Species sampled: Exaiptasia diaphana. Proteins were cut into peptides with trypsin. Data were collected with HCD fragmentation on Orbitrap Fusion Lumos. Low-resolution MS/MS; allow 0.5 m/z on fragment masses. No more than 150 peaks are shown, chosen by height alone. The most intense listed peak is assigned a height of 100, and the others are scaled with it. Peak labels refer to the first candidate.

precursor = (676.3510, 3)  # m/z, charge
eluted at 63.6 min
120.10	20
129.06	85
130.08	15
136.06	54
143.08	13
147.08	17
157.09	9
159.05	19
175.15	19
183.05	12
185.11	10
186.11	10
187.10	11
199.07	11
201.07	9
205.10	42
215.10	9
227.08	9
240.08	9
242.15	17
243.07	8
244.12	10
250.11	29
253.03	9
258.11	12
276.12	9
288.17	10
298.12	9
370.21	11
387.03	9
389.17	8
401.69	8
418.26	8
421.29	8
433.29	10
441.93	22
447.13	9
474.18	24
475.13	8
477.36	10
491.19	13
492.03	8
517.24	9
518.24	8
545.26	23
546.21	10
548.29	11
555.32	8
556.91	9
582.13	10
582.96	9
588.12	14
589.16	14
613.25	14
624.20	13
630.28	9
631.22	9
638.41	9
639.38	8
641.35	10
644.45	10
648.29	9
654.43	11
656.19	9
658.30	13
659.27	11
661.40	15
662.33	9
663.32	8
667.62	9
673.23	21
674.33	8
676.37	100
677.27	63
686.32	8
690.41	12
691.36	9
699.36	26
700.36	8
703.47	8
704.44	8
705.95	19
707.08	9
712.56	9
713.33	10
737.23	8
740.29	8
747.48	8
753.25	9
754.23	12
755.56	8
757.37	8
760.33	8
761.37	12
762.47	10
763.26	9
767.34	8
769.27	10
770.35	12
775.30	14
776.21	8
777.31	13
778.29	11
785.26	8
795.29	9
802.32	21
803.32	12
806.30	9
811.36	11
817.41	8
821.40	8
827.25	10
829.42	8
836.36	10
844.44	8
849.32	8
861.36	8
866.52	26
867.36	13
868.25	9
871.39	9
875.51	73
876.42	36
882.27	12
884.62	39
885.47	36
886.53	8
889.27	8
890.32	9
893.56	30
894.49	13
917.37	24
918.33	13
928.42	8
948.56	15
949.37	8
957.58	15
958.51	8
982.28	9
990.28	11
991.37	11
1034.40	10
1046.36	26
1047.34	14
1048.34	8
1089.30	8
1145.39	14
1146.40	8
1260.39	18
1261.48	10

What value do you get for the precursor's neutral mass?
2026.031 Da [(m/z − 1.00728) × 3].

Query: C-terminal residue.
Arginine, i.e. R.

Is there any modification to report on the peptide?
None to report.

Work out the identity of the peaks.
159.05	imm(W)
242.15	b_2
288.17	y_2
370.21	b_3
474.18	y_3
475.13	y_3 iso1
491.19	b_8 2+
517.24	b_4
545.26	y_4
546.21	y_4 iso1
613.25	b_10 2+ or b_5-NH3
630.28	b_5
673.23	y_5
674.33	y_5 iso1
699.36	y_11 2+
767.34	b_6
777.31	b_13 2+
785.26	y_6-NH3
802.32	y_6
803.32	y_6 iso1
829.42	y_13 2+
893.56	y_14 2+
917.37	y_7
918.33	y_7 iso1
957.58	y_15 2+
1046.36	y_8
1047.34	y_8 iso1
1145.39	y_9
1146.40	y_9 iso1

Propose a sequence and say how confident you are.
- LKQFLHDVEDEQAWIR (99%)